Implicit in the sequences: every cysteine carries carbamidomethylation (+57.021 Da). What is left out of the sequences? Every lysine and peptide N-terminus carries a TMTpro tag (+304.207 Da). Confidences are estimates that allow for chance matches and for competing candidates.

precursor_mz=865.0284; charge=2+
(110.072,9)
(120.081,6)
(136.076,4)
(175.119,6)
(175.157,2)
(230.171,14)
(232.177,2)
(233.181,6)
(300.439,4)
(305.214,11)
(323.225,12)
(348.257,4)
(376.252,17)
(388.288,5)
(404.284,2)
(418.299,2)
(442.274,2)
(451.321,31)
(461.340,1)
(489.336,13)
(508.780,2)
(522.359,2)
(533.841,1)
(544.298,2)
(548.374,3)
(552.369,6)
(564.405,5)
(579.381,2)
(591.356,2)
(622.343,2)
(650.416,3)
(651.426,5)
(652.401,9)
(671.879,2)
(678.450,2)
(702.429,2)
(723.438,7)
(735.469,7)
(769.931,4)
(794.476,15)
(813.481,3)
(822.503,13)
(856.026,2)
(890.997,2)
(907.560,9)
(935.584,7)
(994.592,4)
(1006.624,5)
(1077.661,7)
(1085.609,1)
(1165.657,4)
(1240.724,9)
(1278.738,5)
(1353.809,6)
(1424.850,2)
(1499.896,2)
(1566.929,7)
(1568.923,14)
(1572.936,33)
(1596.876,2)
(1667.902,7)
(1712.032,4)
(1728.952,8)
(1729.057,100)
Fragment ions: {"136.08": "immonium Y", "305.21": "whole tag", "348.26": "a1", "376.25": "b1", "451.32": "y1", "461.34": "a2", "489.34": "b2", "564.41": "y2", "652.40": "b3", "678.45": "y3", "723.44": "b4", "735.47": "y4", "794.48": "b5", "822.50": "y5", "856.03": "prec-H2O++", "907.56": "b6", "935.58": "y6", "994.59": "b7", "1006.62": "y7", "1077.66": "y8", "1165.66": "b9", "1240.72": "y9", "1278.74": "b10", "1353.81": "y10", "1729.06": "prec"}
Putative peptide: AIYAALSGNLK
Confidence: secure, 99%
Modified residues: only the fixed ones
Formula: C67[13C]14H135N15[15N]4O21
Error: -0.5 ppm
Matched intensity: 61%
Bond coverage: 10 of 10
From protein: Nuclear pore complex protein Nup107 (NUP107, P57740)

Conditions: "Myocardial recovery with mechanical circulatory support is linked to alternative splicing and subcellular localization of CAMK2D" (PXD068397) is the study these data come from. The sample analysed here came from Homo sapiens. Proteolysis: trypsin. Instrument: Q Exactive HF-X. Peaks come from MaxQuant's processed lists, in which most multiply charged fragments are given as 1+.